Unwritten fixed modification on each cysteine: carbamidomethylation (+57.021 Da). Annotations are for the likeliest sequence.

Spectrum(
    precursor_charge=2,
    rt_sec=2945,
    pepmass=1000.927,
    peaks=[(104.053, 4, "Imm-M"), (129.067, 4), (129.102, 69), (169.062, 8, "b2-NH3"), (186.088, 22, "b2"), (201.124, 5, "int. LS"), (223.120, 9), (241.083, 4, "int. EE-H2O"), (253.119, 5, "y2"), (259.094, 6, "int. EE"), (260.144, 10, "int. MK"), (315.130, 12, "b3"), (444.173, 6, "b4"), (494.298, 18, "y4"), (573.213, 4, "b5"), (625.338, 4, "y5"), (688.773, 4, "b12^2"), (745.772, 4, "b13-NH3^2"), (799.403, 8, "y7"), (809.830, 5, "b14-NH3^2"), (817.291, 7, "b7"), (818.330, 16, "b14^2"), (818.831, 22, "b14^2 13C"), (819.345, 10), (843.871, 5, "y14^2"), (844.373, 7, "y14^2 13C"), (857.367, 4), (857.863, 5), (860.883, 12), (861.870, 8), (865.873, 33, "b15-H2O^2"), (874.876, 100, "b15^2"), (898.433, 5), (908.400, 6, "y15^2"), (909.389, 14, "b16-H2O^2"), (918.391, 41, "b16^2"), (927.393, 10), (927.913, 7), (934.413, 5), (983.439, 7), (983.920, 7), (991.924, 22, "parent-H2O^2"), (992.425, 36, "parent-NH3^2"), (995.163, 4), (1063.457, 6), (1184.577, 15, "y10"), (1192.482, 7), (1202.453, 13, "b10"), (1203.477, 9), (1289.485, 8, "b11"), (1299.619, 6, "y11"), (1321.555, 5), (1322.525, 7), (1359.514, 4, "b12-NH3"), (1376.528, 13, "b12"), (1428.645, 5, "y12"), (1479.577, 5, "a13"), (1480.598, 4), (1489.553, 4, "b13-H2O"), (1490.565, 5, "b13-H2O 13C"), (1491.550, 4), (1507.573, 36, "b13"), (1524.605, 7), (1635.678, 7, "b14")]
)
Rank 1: GQEEEEDNRDSSMKLSF
Certainty: confident
Competing matches: nothing close
PTMs: none
Cleavages seen: 13 of 16
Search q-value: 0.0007
Organism: Homo sapiens
Precursor neutral mass: 1999.839 Da

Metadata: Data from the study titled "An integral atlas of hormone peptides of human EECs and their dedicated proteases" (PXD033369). The sample was sourced from Homo sapiens. The sample: genotype: wild type. No enzymatic digestion preceded the measurement of these peptides. Acquired on Orbitrap Exploris 480.